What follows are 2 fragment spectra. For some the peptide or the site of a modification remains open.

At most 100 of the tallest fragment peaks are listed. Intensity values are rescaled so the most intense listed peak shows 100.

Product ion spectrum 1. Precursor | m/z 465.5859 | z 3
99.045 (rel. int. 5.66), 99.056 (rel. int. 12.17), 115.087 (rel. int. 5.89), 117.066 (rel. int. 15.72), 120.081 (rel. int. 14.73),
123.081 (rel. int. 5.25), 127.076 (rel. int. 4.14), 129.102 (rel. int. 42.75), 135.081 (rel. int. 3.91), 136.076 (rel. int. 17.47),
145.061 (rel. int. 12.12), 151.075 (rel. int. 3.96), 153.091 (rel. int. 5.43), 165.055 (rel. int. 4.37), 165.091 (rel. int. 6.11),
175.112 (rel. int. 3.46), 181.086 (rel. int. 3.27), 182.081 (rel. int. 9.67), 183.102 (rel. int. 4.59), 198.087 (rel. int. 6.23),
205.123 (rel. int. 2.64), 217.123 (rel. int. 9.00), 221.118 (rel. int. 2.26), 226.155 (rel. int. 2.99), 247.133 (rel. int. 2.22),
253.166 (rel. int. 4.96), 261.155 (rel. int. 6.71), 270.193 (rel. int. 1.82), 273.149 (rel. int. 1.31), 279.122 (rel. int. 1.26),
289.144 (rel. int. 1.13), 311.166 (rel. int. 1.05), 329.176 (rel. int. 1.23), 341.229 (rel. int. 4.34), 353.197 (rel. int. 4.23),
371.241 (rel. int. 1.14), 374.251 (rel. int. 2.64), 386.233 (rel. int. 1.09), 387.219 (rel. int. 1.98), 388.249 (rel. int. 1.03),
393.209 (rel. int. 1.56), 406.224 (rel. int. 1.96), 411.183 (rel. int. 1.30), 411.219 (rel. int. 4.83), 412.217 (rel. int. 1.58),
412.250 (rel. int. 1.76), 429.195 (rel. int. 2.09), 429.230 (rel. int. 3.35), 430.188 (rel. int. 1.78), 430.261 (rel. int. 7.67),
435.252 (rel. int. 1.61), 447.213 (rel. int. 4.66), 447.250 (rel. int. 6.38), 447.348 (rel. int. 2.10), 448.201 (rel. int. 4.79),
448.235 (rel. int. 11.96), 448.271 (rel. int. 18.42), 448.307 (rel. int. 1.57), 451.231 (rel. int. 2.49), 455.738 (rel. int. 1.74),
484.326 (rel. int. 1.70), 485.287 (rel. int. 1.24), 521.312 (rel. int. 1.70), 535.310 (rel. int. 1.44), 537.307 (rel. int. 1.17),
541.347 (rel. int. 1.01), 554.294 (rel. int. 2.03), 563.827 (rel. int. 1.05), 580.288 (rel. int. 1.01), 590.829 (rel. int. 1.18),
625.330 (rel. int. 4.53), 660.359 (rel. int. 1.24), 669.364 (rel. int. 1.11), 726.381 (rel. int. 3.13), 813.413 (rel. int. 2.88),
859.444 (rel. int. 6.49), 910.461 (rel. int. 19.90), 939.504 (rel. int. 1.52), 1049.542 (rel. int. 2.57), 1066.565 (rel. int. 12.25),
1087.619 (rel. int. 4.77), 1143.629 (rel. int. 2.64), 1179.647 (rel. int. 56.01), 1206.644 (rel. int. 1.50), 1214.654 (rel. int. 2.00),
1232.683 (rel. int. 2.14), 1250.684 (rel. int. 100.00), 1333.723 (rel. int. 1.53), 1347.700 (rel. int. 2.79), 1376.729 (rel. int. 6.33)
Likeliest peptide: GSALRPSTSRSLY 0.95
Formula: C59H99N19O20; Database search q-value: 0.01; Residues whose order the peaks leave open: G1-S2, R10-L12
Peak annotations:
182.081	y1 +Y
625.330	y5
726.381	y6 +T
813.413	y7 +S
910.461	y8 +P
455.738	y8²⁺
1066.565	y9 +R
1179.647	y10 +L
1250.684	y11 +A
145.061	b2 +GS
329.176	b4 +AL
485.287	b5 +R
669.364	b7 +PS
429.230	b9²⁺ +TS
447.213	y8-NH3²⁺
1049.542	y9-NH3
1232.683	y11-H2O
660.359	y12-H2O²⁺
198.087	b3-H2O
311.166	b4-H2O
117.066	a2
270.193	internal-LR
341.229	internal-ALR
136.076	imm. Y

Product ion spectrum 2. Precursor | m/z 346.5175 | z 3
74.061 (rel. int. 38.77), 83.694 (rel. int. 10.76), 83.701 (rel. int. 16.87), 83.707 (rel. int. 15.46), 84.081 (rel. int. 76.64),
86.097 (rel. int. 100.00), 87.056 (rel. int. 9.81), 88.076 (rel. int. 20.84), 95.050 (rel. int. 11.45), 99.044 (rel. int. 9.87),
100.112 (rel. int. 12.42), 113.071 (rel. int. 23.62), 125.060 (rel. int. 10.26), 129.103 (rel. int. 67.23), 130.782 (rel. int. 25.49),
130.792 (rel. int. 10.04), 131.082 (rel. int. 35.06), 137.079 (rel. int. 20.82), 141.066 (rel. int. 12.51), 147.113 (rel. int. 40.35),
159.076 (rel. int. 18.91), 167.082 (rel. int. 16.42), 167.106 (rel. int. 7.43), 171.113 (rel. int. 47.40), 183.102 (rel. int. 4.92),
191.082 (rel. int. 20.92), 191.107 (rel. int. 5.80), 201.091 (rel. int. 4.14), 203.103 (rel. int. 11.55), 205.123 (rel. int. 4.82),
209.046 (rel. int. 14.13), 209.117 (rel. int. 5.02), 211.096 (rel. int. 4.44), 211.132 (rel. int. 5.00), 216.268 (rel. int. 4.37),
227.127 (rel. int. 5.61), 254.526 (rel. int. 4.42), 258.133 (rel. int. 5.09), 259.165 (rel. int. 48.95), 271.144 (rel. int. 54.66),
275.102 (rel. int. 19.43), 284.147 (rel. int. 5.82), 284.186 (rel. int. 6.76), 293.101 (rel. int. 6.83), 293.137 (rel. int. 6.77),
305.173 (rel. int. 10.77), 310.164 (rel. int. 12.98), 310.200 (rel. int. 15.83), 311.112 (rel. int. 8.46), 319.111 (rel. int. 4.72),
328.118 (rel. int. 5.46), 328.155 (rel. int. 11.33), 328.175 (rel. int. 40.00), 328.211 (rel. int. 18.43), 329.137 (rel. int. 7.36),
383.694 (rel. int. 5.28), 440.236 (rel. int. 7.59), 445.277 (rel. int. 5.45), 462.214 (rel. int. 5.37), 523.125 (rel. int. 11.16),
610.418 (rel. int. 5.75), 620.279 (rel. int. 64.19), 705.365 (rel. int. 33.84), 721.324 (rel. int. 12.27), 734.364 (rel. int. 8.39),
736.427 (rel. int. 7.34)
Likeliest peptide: SAASRPSAYK 0.65; else something else 0.35
Peak annotations:
147.113	y1 +K
74.061	y1²⁺
310.164	y2 +Y
191.107	y3²⁺ +A
440.236	y8²⁺
159.076	b2 +SA
129.103	y1-H2O
141.066	b2-H2O
131.082	a2
84.081	imm. K-NH3

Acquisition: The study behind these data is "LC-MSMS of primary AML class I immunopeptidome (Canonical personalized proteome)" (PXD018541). In terms of species, the sample is from Homo sapiens. Recorded for this sample: material: leukemic blasts; clinical group: acute myeloid leukemia; extract: MHC class I peptides. Prep note: protease digestion skipped. Instrument of acquisition: Q Exactive HF.